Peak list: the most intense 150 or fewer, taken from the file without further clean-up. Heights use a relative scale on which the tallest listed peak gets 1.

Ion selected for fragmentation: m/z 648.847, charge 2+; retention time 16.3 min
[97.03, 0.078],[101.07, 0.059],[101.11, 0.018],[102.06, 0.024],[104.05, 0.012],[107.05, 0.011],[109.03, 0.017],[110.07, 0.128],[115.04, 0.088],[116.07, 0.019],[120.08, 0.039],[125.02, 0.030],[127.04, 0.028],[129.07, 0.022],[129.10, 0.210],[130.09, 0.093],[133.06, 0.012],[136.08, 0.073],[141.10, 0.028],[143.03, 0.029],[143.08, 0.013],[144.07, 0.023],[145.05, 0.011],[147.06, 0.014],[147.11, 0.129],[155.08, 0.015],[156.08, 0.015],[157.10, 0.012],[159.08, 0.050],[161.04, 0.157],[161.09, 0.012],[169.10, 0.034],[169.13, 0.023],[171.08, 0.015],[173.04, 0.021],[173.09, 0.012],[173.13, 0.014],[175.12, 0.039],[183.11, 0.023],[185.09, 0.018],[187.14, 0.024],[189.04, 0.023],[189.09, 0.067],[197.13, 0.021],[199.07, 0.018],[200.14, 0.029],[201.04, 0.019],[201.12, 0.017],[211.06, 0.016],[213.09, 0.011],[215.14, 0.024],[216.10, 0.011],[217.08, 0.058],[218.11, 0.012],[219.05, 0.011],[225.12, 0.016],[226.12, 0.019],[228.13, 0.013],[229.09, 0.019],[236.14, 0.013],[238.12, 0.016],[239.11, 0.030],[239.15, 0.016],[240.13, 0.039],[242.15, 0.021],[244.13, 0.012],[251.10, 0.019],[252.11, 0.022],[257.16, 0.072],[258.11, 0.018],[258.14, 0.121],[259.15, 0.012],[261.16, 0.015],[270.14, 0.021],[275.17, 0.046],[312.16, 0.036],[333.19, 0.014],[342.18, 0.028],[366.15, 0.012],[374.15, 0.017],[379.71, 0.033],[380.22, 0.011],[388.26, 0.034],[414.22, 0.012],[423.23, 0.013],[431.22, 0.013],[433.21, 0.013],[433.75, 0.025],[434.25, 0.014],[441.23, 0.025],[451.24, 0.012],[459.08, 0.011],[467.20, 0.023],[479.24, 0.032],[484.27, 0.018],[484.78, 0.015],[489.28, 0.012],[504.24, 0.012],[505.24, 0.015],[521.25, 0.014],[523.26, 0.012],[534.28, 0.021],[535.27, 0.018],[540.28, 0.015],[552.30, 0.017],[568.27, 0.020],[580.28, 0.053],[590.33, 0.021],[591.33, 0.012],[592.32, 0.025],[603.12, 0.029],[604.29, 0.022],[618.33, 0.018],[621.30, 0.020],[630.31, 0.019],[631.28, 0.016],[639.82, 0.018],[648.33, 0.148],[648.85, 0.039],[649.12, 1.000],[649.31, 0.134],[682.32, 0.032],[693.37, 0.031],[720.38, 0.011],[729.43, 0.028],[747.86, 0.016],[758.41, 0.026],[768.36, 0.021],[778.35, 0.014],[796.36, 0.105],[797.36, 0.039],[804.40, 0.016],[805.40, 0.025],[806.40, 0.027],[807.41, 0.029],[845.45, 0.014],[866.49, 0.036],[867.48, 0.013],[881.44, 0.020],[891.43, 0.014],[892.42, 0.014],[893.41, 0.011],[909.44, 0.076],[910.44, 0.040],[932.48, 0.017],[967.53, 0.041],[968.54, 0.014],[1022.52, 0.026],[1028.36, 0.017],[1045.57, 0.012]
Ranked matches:
* DTITHNNIIQK (confidence 0.99)
Modifications: none
Share of listed intensity explained: 33%
Backbone bonds with an ion: 9 of 10
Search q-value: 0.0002
Protein match: THO complex subunit 2, putative (PF3D7_1249800, Q8I4T6)
Protein positions: 2624-2634
Measured neutral mass: 1295.679 Da
Order taken from the database: D1-T2
Peaks accounted for: 101.07 -> Imm-Q, 101.11 -> Imm-K, 110.07 -> Imm-H, 129.10 -> y1-18, 130.09 -> y1-17, 147.11 -> y1, 189.09 -> a2, 199.07 -> b2-18, 217.08 -> b2, 257.16 -> y2-18, 258.14 -> y2-17, 259.15 -> y2-17 iso1, 275.17 -> y2, 312.16 -> b3-18, 342.18 -> int. NNI, 366.15 -> int. HNN, 388.26 -> y3, 431.22 -> b4, 433.75 -> y7(2+), 434.25 -> y7(2+) iso1, 467.20 -> int. THNN, 479.24 -> int. HNNI, 484.27 -> y8(2+), 484.78 -> y8(2+) iso1, 568.27 -> b5, 648.85 -> parent(2+), 682.32 -> b6, 729.43 -> y6, 778.35 -> b7-18, 796.36 -> b7, 797.36 -> b7 iso1, 866.49 -> y7, 867.48 -> y7 iso1, 891.43 -> b8-18, 909.44 -> b8, 910.44 -> b8 iso1, 967.53 -> y8, 968.54 -> y8 iso1, 1022.52 -> b9

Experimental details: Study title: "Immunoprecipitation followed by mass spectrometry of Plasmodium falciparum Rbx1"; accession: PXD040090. In terms of species, the sample is from Plasmodium falciparum 3D7. Interaction partners of the Plasmodium falciparum RING-box protein Rbx1 were identified by Myc-Trap immunoprecipitation from parasites episomally expressing myc-tagged PfRbx1. Wild type D10 parasites processed the same way served as the control, with three experiments each. The sample: treatment: Myc-Trap immunoprecipitation; extract: anti-Myc immunoprecipitate eluate. The digest was prepared with trypsin. Fragmentation was carried out by HCD, with Q Exactive HF as the instrument.